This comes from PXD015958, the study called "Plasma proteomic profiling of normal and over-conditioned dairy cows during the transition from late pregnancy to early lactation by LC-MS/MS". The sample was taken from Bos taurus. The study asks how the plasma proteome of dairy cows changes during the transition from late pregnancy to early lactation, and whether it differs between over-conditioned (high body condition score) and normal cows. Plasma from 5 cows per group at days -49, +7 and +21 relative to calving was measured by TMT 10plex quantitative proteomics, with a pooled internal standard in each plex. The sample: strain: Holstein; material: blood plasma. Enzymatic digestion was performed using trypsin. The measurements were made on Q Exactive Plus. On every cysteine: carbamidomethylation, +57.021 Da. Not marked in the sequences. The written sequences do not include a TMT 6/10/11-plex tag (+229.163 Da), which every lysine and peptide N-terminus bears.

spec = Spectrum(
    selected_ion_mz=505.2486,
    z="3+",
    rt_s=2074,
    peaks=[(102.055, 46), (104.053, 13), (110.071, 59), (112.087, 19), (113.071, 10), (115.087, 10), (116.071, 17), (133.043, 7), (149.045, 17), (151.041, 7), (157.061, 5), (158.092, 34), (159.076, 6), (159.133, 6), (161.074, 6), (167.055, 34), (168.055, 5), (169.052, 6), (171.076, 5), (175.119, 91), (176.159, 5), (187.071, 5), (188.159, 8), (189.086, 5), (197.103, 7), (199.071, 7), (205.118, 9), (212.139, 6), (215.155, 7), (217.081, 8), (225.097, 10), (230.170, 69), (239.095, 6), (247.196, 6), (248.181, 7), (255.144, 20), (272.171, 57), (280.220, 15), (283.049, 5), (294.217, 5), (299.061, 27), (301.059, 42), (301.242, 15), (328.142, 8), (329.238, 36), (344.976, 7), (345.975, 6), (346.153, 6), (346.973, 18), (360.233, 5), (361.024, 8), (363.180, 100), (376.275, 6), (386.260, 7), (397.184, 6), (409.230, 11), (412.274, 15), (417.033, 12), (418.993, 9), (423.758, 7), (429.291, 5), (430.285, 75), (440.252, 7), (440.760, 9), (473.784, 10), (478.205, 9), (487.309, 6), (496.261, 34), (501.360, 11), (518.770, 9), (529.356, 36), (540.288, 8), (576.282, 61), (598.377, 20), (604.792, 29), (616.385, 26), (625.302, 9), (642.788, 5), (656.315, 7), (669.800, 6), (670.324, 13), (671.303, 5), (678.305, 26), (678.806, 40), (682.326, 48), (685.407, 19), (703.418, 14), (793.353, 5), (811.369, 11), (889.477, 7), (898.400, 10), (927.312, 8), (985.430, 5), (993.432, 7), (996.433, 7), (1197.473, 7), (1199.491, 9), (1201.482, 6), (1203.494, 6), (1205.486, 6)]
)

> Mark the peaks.
363.18 -> y3; 175.12 -> y1; 230.17 -> intact tag; 576.28 -> b5^2; 102.06 -> E immonium; 158.09 -> y1-17; 604.79 -> b6^2; 112.09 -> R-17 immonium; 104.05 -> M immonium; 518.77 -> b4^2; 478.21 -> y4; 927.31 -> y7; 889.48 -> b3-18; 133.04 -> C(cam) immonium; 346.15 -> y3-17; 294.22 -> b1^2

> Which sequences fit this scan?
KCCEDGMR
Assignment confidence: high
Next best: nothing close